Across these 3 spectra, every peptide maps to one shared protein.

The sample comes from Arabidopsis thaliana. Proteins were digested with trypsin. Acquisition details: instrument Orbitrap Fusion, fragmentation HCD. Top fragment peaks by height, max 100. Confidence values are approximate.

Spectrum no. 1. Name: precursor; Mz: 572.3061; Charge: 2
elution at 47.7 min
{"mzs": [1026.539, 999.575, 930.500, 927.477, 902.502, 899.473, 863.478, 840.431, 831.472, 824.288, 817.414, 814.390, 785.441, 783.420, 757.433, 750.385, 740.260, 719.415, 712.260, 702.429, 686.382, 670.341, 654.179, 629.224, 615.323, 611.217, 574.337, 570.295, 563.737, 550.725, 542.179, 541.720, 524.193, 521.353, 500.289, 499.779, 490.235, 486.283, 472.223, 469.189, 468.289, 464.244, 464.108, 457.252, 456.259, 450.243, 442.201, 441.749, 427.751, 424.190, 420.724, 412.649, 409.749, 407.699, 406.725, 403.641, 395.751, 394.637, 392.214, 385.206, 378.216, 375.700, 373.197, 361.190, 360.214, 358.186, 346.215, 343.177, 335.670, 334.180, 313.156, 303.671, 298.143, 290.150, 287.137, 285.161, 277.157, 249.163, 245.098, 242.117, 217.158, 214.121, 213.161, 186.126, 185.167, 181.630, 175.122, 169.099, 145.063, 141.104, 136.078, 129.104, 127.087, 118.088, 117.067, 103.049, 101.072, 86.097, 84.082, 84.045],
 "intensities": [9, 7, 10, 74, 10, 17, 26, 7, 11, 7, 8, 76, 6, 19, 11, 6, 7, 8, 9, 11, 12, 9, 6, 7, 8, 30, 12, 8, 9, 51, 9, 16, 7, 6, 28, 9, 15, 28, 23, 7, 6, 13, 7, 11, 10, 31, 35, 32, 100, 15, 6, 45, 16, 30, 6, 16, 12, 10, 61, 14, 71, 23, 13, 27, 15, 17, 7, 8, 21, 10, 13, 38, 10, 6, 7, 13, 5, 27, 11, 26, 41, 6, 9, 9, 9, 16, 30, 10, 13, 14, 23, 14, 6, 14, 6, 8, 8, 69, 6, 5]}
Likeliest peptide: SGPAEKPM[Oxidation]IVV
Posterior probability: 99%
Assigned peaks: b8 814.390; b9 927.477; immonium L/I 86.097; y2 217.158; b5 442.201; b8^2+ 407.699; y9^2+ 500.289; internal KPM[Oxidation]I 486.283; b3 242.117; b9-64 863.478; internal PM[Oxidation]I 358.186; b5-18 424.190; y1 118.088; b4 313.156; internal KPM[Oxidation] 373.197; b9^2+ 464.244; b2 145.063; a4 285.161; y5 574.337; y6 702.429; y7 831.472; internal PM[Oxidation]IV 457.252; y8 902.502; b7^2+ 334.180; internal PAE 298.143; b10 1026.539; b6 570.295; y9 999.575; a2 117.067; y9-64^2+ 468.289; a3 214.121; immonium K-17 84.082; b8-64 750.385; immonium E-18 84.045

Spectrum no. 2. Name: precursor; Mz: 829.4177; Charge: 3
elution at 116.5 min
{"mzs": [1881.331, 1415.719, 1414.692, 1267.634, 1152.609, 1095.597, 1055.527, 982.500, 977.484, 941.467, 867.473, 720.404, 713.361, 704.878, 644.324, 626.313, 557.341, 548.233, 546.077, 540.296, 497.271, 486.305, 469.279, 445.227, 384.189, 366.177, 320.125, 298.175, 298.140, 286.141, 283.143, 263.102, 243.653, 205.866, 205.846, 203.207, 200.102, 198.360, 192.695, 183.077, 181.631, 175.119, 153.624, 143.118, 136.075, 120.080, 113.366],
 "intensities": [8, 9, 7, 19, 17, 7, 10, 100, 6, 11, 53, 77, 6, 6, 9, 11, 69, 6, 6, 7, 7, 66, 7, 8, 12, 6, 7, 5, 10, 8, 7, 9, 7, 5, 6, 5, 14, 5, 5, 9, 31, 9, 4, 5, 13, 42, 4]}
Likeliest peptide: AQTTIEIDSLFDGIDFYAPITR
Posterior probability: 99%
Assigned peaks: y8 982.500; y6 720.404; y5 557.341; y4 486.305; y7 867.473; immonium F 120.080; y11 1267.634; y10 1152.609; b2 200.102; immonium Y 136.075; b4-18 384.189; b9-18 941.467; b6-18 626.313; b10-17 1055.527; internal FD 263.102; b2-17 183.077; y1 175.119; b6 644.324; internal DGI 286.141; internal TTIE 445.227; y12 1414.692; b3-18 283.143; y4-17 469.279; y4^2+ 243.653; b5-18 497.271; internal FDG 320.125; y17-18^2+ 977.484

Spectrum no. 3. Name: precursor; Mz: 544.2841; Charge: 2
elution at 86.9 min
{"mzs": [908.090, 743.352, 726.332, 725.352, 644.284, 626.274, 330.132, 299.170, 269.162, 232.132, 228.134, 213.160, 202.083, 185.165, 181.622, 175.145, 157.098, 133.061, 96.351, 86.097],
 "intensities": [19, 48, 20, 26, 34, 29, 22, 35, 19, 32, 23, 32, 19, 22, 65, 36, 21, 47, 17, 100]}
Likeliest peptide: NSIDDVVLVGG
Posterior probability: 99%
Assigned peaks: immonium L/I 86.097; b7 743.352; y2 133.061; b6 644.284; internal VL 213.160; y3 232.132; b6-18 626.274; b7-18 725.352; internal DDV 330.132; internal VL-28 185.165; internal VG 157.098; b7-17 726.332; b2 202.083

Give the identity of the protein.
Heat shock 70 kDa protein 3 (HSP70-3, O65719).

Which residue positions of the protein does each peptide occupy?
SGPAEKPMIVV (99-109), AQTTIEIDSLFDGIDFYAPITR (284-305), NSIDDVVLVGG (335-345).

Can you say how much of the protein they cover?
The protein has 649 residues and they cover 44 of them (7%).